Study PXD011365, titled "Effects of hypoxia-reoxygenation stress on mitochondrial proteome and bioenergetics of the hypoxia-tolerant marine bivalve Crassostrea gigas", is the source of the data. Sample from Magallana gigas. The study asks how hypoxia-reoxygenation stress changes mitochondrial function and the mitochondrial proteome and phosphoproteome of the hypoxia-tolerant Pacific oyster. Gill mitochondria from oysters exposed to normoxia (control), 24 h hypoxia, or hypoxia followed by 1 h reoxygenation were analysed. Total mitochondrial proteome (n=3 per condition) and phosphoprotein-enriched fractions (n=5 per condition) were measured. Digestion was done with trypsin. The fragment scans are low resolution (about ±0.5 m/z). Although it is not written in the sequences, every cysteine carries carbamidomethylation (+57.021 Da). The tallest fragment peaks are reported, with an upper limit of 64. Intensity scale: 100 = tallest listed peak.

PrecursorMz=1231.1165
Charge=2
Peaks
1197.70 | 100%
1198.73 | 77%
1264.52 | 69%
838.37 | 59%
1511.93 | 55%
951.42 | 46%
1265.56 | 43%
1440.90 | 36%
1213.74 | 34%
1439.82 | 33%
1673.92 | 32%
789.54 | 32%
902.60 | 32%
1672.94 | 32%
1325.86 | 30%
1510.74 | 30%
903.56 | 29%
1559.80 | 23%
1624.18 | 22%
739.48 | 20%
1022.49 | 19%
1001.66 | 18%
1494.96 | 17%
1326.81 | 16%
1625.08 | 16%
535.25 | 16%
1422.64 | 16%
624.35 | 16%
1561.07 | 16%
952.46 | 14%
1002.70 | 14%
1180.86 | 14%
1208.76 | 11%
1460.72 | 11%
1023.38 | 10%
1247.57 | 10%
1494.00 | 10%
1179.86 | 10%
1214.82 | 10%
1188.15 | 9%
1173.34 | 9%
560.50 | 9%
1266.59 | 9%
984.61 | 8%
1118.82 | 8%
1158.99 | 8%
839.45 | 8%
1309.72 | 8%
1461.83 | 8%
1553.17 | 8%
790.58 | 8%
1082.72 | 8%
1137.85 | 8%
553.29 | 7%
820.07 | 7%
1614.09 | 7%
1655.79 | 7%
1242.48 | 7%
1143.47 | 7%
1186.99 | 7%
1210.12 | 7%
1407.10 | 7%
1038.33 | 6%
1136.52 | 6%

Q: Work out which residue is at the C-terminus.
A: Lysine [K].

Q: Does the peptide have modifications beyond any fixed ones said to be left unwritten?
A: Yes: acetylation on the N-terminus.

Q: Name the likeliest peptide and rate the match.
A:
  [Acetyl]-MESYADVIANQPVVIDNGSGVIK: 0.99

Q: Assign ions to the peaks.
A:
535.25 b4-H2O
553.29 b4
560.50 y6
624.35 b5
739.48 b6
789.54 y8
790.58 y8 iso1
838.37 b7
839.45 b7 iso1
902.60 y9
951.42 b8
952.46 b8 iso1
984.61 y10-NH3
1001.66 y10
1002.70 y10 iso1
1022.49 b9
1023.38 b9 iso1
1082.72 y11-H2O
1136.52 b10
1197.70 y12
1198.73 y12 iso1
1247.57 b11-NH3
1264.52 b11
1265.56 b11 iso1
1325.86 y13
1326.81 y13 iso1
1439.82 y14
1440.90 y14 iso1
1460.72 b13
1461.83 b13 iso1
1510.74 y15
1559.80 b14
1624.18 y16
1625.08 y16 iso1
1655.79 b15-NH3
1672.94 b15
1673.92 b15 iso1

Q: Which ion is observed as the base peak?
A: For m/z 1197.70, the assignment is y12: the last 12 residues (PVVIDNGSGVIK), charge 1+.